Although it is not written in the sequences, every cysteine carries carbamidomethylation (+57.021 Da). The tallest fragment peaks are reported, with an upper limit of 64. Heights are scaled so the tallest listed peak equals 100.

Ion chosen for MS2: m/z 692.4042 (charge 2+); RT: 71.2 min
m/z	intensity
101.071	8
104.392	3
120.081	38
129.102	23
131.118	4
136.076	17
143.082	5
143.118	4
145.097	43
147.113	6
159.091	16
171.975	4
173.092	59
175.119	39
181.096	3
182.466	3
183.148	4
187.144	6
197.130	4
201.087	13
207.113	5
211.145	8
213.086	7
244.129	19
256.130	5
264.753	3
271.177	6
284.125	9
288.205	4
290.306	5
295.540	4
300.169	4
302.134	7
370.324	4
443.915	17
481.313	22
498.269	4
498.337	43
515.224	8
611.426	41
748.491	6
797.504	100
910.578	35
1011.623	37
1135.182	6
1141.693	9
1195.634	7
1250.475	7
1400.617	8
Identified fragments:
ion	m/z
y1+	175.119
y2+	288.205
y4+	498.337
y5+	611.426
y6+	797.504
y7+	910.578
y8+	1011.623
b2+	173.092
b3+	244.129
y2-NH3+	271.177
y4-NH3+	481.313
a2+	145.097
internal AA	143.082
internal LP-CO	183.148
internal AE	201.087
internal LP	211.145
internal AET-H2O	284.125
internal LW	300.169
internal AET	302.134
imm(W)	159.091
Likeliest peptide: TAAETLWLPIIR (confidence 99%)
PTMs: none; Elemental formula: C65H106N16O17; Mass error: +1.2 ppm; Matched intensity: 69%; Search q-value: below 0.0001; Neutral mass: 1382.794 Da; Order not fixed by the main ion series: T1-A2, P9-I10

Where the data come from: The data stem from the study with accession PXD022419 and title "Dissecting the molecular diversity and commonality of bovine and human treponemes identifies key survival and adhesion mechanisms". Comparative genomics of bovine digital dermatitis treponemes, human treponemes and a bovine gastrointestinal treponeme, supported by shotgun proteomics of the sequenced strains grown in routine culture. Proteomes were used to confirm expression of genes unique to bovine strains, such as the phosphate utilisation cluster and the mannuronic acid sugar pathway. Sample details: material: cell pellet. The peptides come from proteins digested with trypsin. Note that the instrument was Q Exactive.